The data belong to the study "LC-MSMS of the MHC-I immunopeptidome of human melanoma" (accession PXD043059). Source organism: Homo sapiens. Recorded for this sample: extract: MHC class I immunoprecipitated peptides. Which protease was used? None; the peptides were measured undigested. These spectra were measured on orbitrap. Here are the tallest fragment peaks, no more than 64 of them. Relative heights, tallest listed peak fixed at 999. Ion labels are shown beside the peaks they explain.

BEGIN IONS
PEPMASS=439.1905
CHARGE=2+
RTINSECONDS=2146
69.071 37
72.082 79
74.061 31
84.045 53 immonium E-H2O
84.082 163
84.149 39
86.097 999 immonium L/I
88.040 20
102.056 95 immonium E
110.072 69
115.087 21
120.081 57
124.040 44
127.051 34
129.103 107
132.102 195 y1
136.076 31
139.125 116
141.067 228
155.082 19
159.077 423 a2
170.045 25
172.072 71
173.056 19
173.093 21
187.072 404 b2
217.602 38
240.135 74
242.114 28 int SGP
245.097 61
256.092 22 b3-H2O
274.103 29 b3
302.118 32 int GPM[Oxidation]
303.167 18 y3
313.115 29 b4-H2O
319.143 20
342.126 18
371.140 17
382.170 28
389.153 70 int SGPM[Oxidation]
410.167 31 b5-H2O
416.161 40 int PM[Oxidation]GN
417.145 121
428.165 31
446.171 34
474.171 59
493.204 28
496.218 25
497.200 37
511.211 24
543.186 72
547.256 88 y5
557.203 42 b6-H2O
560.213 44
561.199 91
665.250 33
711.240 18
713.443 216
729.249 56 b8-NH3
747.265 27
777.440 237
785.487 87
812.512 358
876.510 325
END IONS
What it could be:
  GESGPM[Oxidation]GNI (prob. 99%)
Share of listed intensity explained: 44%
Bond coverage: 5 of 8
Source protein: Elongation factor 2 (EEF2, P13639)
Organism: Homo sapiens
Observed mass: 876.366 Da